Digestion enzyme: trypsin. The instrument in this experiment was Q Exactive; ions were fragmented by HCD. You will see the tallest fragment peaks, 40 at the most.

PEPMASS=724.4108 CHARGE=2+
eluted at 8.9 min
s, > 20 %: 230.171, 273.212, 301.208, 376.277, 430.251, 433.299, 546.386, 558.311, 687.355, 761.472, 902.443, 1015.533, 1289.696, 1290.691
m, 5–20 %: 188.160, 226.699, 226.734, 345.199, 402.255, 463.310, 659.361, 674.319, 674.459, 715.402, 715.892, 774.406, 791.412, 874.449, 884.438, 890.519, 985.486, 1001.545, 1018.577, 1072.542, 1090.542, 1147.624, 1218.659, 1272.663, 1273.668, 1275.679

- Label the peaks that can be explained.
  intact tag = 230.17, a1 = 273.21, b1 = 301.21, y1 = 376.28, a2 = 402.26, b2 = 430.25, y2 = 433.30, y3 = 546.39, b3 = 558.31, a4 = 659.36, b4 = 687.36, parent-H2O++ = 715.40, parent-H2O++ 13C = 715.89, y5 = 761.47, a6 = 874.45, b6-H2O = 884.44, y6 = 890.52, b6 = 902.44, y7-NH3 = 1001.55, b7 = 1015.53, y7 = 1018.58, b8 = 1072.54, y8 = 1147.62

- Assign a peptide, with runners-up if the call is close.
  1. (tmt)-AEQESQIGK(tmt) (highly likely, 90%)

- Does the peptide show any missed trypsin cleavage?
  The peptide contains none.

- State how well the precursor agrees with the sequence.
  m/z (calc) = 724.4115; error = -0.9 ppm.

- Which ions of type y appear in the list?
  y1, y2, y3, y5, y6, y7 and y8.